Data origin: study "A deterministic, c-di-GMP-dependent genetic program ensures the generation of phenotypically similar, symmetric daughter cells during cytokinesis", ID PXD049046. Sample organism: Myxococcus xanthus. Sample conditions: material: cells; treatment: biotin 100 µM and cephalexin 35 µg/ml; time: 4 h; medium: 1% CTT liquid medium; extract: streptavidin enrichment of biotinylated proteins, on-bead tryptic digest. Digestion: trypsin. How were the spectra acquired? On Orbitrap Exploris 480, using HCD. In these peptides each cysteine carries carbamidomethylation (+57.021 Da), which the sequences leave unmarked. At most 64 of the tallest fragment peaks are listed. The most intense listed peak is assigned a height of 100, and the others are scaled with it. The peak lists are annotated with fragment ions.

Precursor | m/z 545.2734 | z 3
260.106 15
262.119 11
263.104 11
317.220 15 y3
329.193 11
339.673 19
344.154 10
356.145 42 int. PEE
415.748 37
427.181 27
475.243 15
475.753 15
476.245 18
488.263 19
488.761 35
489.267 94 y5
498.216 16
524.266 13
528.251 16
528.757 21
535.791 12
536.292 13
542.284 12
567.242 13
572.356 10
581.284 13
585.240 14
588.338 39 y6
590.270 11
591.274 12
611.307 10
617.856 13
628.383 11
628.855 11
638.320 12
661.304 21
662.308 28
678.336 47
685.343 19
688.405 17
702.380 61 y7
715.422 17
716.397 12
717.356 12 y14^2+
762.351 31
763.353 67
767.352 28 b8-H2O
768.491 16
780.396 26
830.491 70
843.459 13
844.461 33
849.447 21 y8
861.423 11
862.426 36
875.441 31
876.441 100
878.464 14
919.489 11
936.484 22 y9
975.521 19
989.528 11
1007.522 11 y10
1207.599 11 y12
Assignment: VTPEEAASFNVGDAVK (confident)
Modified residues: none; Theoretical neutral mass: 1632.7995 Da; Share of listed intensity explained: 24%; Backbone bonds with an ion: 9 of 15; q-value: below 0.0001; From protein: Large ribosomal subunit protein uL3 (rplC, Q1D706); Protein positions: 84-99; Precursor neutral mass: 1632.798 Da; Residues the ladder does not order: V1-T2, P3-E4, E5-A6, G12-D13, A14-K16
Likely co-fragmented peptide: VLLTADGGWR (2+, m/z 544.30): y4 475.243, y5 590.270, y6 661.304, y7 762.351, y8 875.441